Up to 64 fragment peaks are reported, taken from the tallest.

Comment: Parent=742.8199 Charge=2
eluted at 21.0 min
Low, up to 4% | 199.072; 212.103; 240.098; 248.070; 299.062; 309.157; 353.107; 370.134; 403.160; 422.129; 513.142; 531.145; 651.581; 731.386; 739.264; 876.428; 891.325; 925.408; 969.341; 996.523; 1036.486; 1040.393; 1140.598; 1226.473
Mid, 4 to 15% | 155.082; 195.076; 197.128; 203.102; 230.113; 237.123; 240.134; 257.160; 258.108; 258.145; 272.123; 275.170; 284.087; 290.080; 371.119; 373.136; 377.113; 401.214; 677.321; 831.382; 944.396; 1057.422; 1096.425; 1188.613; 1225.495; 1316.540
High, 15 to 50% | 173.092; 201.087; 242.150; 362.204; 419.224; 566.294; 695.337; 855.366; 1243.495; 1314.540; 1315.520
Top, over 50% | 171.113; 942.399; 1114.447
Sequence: AVAEGDSC[+57.0215]EFGSQK
Estimated probability: 99%
Chemical formula: C60H93N17O25S; Monoisotopic mass: 1483.6249 Da; Cleavages seen: 11 of 13; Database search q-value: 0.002; Precursor neutral mass: 1483.625 Da; Peptide ends: one end was not made by the enzyme; Order taken from the database: A1-V2, Q13-K14
Identified fragments:
275.170	y2
362.204	y3
419.224	y4
566.294	y5
695.337	y6
855.366	y7
942.399	y8
1057.422	y9
1114.447	y10
1243.495	y11
171.113	b2
242.150	b3
257.160	y2-18
258.145	y2-17
401.214	y4-18
677.321	y6-18
1040.393	y9-17
1226.473	y11-17
173.092	internal AE-28
201.087	internal AE
240.098	internal AEG-18
248.070	internal SC[+57.0215]
258.108	internal AEG
290.080	internal C[+57.0215]E
373.136	internal AEGD
377.113	internal SC[+57.0215]E

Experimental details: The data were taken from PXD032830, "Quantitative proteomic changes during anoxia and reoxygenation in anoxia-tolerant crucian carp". Experimental condition: organism: Carassius carassius. Digestion protease: trypsin. Data acquired on Q Exactive.